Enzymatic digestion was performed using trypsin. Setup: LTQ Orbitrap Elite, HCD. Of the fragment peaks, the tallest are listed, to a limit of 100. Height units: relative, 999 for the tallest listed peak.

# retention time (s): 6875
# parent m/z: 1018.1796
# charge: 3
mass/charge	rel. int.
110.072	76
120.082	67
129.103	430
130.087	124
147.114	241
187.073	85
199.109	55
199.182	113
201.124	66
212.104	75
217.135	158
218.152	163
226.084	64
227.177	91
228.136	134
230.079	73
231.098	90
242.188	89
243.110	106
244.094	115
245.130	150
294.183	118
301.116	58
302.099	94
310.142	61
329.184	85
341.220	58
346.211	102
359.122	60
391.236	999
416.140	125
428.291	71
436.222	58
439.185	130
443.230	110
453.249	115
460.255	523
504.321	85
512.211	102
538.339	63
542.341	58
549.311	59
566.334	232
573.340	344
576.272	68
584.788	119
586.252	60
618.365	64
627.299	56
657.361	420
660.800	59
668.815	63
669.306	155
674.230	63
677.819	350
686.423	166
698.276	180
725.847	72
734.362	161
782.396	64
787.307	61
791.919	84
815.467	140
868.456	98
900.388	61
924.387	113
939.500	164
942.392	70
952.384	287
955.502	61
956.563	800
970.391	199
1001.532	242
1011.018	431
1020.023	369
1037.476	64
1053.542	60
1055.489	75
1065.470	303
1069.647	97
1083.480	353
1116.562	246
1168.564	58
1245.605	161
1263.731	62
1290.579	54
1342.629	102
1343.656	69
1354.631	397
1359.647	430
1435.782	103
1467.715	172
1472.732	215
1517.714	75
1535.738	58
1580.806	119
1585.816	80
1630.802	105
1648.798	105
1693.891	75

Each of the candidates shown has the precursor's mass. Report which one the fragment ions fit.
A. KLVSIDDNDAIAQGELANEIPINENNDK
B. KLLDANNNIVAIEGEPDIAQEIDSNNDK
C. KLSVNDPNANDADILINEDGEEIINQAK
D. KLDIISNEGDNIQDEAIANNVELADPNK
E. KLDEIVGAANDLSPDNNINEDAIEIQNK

C = KLSVNDPNANDADILINEDGEEIINQAK. b and y ions with a match: 5 for A, 2 for B, 28 for C, 5 for D and 3 for E.

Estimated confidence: 99%
Peak labels: {"y4": 460.255, "y1-H2O": 129.103, "y12": 1359.647, "b6": 657.361, "b13": 1354.631, "b13(2+)": 677.819, "y5": 573.340, "y10": 1116.562, "y9": 1001.532, "y1": 147.114, "y13": 1472.732, "b14": 1467.715, "y6": 686.423, "b9": 939.500, "y2": 218.152, "y11": 1245.605, "b14(2+)": 734.362, "b13-NH3(2+)": 669.306, "y7": 815.467, "IN internal": 228.136, "y1-NH3": 130.087, "b15": 1580.806, "b11(2+)": 584.788, "NE internal": 244.094, "IL-CO internal": 199.182, "y4-NH3": 443.230, "NQ internal": 243.110, "y12-NH3": 1342.629, "y3": 346.211, "PNAND internal": 512.211, "b8": 868.456, "DAD internal": 302.099, "IL internal": 227.177, "b2": 242.188, "b6(2+)": 329.184, "DA internal": 187.073, "y14": 1585.816, "PN internal": 212.104, "b16": 1693.891, "ND internal": 230.079, "b14-NH3(2+)": 725.847, "b4": 428.291, "b11-NH3(2+)": 576.272, "y2-NH3": 201.124, "b15-NH3(2+)": 782.396, "NE-H2O internal": 226.084, "b13-H2O(2+)": 668.815, "b10": 1053.542, "NED internal": 359.122, "AND internal": 301.116, "LIN internal": 341.220, "b11": 1168.564}